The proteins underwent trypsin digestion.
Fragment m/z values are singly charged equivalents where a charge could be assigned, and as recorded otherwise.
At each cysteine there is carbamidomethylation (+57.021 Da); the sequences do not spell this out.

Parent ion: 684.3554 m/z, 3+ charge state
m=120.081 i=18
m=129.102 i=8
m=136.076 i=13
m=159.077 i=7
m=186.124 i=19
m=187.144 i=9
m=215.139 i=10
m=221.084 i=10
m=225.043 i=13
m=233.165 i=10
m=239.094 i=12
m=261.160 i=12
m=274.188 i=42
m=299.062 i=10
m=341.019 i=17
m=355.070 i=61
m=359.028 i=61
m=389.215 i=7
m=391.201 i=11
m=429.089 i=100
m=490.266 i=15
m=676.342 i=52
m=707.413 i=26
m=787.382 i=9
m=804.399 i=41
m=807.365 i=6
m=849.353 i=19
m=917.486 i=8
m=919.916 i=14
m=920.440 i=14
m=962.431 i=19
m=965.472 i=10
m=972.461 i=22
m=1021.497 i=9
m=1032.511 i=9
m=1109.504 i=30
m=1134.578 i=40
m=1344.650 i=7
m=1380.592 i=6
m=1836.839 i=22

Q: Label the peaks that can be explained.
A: 274.19 (y2) | 389.22 (y3) | 490.27 (y4) | 676.34 (y5) | 804.40 (y6) | 917.49 (y7) | 1032.51 (y8) | 1344.65 (y11) | 215.14 (b2) | 707.41 (b6) | 1134.58 (b10) | 787.38 (y6-NH3) | 187.14 (a2)

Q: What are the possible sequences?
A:
#1 ITILHEPSQDLQWTDVR: secure, 99%

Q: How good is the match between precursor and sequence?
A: The calculated m/z equals 684.3567; accordingly, the error equals -1.9 ppm.